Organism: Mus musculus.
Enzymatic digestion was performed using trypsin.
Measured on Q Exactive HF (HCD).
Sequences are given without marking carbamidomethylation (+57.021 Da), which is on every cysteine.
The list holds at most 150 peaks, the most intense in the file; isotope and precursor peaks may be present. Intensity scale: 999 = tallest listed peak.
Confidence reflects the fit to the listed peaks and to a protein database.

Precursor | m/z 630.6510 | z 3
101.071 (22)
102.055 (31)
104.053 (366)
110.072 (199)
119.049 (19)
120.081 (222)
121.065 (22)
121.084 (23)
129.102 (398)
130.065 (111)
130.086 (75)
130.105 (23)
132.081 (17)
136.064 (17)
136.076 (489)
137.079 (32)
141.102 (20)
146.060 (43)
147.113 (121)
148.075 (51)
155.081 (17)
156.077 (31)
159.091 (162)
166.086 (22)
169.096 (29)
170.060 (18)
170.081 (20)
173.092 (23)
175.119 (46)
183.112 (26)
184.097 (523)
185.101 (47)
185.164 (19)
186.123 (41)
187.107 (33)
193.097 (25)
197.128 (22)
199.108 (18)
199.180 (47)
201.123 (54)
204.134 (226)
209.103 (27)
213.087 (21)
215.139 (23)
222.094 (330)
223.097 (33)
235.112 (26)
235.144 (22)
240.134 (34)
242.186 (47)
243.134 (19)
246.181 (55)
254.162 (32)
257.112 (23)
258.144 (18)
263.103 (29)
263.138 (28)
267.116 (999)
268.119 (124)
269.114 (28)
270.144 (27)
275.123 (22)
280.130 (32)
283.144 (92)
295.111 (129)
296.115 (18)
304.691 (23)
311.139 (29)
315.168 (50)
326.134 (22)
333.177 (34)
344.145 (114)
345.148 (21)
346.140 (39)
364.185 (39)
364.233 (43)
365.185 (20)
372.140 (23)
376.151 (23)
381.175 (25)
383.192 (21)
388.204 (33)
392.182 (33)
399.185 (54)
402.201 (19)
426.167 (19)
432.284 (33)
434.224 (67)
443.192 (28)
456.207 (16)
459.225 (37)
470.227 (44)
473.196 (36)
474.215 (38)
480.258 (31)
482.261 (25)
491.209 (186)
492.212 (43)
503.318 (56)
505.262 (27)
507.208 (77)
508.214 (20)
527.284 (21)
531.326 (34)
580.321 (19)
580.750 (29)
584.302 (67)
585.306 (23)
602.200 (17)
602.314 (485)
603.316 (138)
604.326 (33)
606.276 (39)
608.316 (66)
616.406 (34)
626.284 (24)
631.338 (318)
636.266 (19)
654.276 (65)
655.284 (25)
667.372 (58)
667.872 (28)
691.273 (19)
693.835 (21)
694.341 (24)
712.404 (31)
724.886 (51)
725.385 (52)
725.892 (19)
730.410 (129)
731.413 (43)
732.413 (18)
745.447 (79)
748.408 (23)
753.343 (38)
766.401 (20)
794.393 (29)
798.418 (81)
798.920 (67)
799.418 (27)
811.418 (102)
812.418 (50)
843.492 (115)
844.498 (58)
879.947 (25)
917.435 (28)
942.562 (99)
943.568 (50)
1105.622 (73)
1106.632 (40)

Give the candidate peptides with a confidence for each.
{"MYFDK[+100.0160]YVLKPATEGK": "99%"}

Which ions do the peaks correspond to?
ion	m/z
a2+	267.116
immonium Y	136.076
y6+	602.314
y1-H2O+	129.102
immonium M	104.053
y2+	204.134
immonium F	120.081
int FDK[+100.0160]	491.209
y6+ iso1	603.316
b2+	295.111
y7+	730.410
a2+ iso1	268.119
y1+	147.113
y8+	843.492
int DK[+100.0160]	344.145
y9+	942.562
int YF-CO	283.144
y13++	798.418
int DK[+100.0160]Y	507.208
y1-NH3+	130.086
y10+	1105.622
y4+	434.224
y13++ iso1	798.920
y6-H2O+	584.302
int YFDK[+100.0160]	654.276
y11++	667.372
y8+ iso1	844.498
int PATE	399.185
y12++ iso1	725.385
y12++	724.886
y3-H2O+	315.168
y9+ iso1	943.568
int LK	242.186
y7+ iso1	731.413
int FDK[+100.0160] iso1	492.212
y2-H2O+	186.123
y10+ iso1	1106.632
int DK[+100.0160]YV	606.276
int K[+100.0160]Y-CO	364.185
y3+	333.177
int K[+100.0160]Y	392.182
y2-NH3+	187.107
immonium Y iso1	137.079
immonium E	102.055
y7-H2O+	712.404
int YF	311.139
int FD	263.103
int PA	169.096
y11++ iso1	667.872
int YV	263.138
y4-NH3++	209.103
int PAT	270.144
y5+	505.262
y13++ iso2	799.418
y14++	879.947
int YFDK[+100.0160] iso1	655.284
int AT	173.092
immonium F iso1	121.084
y6-H2O+ iso1	585.306
y1-H2O+ iso1	130.105
int YV-CO	235.144
int DK[+100.0160] iso1	345.148
int PA-CO	141.102
int K[+100.0160]Y-CO iso1	365.185
int DK[+100.0160]Y iso1	508.214
y12++ iso2	725.892
int YFD	426.167
y7+ iso2	732.413
b2+ iso1	296.115
int AT-H2O	155.081
int PATEG	456.207

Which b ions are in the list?
b2.

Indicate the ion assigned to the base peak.
The peak at m/z 267.116 is a2+: the first 2 residues (MY), charge 1+, minus CO.